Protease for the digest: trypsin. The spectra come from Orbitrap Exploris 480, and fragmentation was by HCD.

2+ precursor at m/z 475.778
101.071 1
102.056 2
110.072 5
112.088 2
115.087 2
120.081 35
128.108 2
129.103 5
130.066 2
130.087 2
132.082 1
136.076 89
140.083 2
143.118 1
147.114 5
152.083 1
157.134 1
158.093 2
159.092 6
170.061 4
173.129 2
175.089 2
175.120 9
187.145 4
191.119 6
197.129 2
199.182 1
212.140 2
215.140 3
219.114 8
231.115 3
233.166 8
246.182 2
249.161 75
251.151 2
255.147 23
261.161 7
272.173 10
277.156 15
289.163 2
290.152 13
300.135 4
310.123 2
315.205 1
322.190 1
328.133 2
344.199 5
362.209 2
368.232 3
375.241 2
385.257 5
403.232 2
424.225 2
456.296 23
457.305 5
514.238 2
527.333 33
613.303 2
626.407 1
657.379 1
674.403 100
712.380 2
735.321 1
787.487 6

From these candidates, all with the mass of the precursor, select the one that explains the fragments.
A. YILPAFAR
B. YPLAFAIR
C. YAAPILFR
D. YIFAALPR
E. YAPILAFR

D = YIFAALPR.

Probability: 99%
What each peak is:
* 112.088 = Imm-R-NH3
* 120.081 = Imm-F
* 136.076 = Imm-Y
* 158.093 = y1-NH3
* 175.120 = y1
* 191.119 = FA-CO internal
* 219.114 = FA internal
* 233.166 = IF-CO internal
* 249.161 = a2
* 255.147 = y2-NH3
* 261.161 = IF internal
* 272.173 = y2
* 277.156 = b2
* 290.152 = FAA internal
* 368.232 = y3-NH3
* 385.257 = y3
* 424.225 = b3
* 456.296 = y4
* 527.333 = y5
* 657.379 = y6-NH3
* 674.403 = y6
* 787.487 = y7